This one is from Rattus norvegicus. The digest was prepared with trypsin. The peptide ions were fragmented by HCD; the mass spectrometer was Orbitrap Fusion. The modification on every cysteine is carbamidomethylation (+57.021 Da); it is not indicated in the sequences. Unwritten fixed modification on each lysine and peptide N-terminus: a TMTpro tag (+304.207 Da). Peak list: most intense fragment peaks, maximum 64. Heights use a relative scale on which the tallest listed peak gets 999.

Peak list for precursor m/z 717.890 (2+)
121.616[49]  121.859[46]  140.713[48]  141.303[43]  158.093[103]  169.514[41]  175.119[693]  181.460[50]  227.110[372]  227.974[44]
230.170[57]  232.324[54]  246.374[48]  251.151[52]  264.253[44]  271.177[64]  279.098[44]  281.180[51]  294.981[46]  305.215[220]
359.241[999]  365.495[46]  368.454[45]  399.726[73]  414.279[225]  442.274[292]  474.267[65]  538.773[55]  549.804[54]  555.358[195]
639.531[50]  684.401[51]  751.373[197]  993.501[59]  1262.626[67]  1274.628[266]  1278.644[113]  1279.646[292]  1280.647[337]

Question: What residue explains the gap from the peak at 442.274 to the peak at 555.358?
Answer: A difference of 113.084 is observed; it matches leucine or isoleucine (L/I), residue mass 113.084.

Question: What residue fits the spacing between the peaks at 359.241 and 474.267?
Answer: Measured gap 115.026 versus residue mass 115.027: a match to aspartate (D).

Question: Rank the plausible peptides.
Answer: HLENYDAIR - 99%

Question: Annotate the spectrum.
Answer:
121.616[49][?]  121.859[46][?]  140.713[48][?]  141.303[43][?]  158.093[103][y1-NH3]  169.514[41][?]  175.119[693][y1]  181.460[50][?]  227.110[372][?]  227.974[44][?]
230.170[57][?]  232.324[54][?]  246.374[48][?]  251.151[52][?]  264.253[44][?]  271.177[64][y2-NH3]  279.098[44][int YD]  281.180[51][?]  294.981[46][?]  305.215[220][whole tag]
359.241[999][y3]  365.495[46][?]  368.454[45][?]  399.726[73][b4^2]  414.279[225][a1]  442.274[292][b1]  474.267[65][y4]  538.773[55][b6^2]  549.804[54][?]  555.358[195][b2]
639.531[50][?]  684.401[51][b3]  751.373[197][y6]  993.501[59][y8]  1262.626[67][?]  1274.628[266][?]  1278.644[113][?]  1279.646[292][?]  1280.647[337][?]

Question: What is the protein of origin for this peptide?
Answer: Ubiquitin carboxyl-terminal hydrolase isozyme L3 (Uchl3, Q91Y78), residues 137 to 145.

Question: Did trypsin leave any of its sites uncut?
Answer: Count: 0.

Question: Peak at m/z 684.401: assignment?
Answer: m/z 684.401, ion b3, the first 3 residues (HLE), charge 1+.

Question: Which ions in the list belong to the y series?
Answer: y1, y3, y4, y6 and y8.